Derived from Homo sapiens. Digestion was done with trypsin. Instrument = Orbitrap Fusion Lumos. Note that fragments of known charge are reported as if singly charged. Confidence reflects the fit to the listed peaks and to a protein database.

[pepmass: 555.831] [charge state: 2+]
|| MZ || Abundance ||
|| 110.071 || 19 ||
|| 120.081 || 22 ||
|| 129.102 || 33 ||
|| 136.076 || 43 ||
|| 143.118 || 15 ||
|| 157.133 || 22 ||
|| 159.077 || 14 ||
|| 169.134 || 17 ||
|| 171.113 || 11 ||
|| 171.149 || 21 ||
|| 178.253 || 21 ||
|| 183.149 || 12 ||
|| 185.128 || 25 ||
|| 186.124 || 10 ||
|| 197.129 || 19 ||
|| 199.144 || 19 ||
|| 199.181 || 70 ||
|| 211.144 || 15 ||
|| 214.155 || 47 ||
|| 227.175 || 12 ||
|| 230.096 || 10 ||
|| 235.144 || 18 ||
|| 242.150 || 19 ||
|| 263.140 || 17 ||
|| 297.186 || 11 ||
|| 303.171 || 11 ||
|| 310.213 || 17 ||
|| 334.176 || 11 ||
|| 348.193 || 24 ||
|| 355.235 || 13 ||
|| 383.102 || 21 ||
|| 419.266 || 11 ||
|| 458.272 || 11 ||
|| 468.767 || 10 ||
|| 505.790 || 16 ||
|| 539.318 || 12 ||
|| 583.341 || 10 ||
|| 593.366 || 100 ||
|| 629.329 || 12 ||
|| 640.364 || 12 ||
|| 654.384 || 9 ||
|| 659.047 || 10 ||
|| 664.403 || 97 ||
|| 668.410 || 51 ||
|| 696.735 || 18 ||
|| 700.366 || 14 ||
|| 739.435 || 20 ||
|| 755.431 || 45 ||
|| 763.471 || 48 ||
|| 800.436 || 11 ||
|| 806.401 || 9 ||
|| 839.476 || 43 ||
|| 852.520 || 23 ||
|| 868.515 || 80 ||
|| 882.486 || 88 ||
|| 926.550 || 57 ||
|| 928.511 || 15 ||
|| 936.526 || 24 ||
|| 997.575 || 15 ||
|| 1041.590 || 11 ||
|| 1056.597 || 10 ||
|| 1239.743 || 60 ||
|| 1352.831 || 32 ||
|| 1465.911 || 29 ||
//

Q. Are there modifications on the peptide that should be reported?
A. Yes, this peptide carries a heavy SILAC label on R10.

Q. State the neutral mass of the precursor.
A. Applying (m/z − 1.00728) × 2 yields 1109.647 Da.

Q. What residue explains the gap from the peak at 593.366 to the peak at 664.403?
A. That is a gap of 71.037, so it matches alanine (A) (residue mass 71.037).

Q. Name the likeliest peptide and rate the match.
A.
- LAYVAPTIPR[Label:13C(6)15N(4)], probability 99%

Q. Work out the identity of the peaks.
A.
* 593.366 = y5
* 664.403 = y6
* 763.471 = y7
* 136.076 = imm Y
* 185.128 = b2
* 348.193 = b3
* 157.133 = a2
* 997.575 = y9
* 334.176 = internal AYV
* 297.186 = y5^2

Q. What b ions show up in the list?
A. b2 and b3.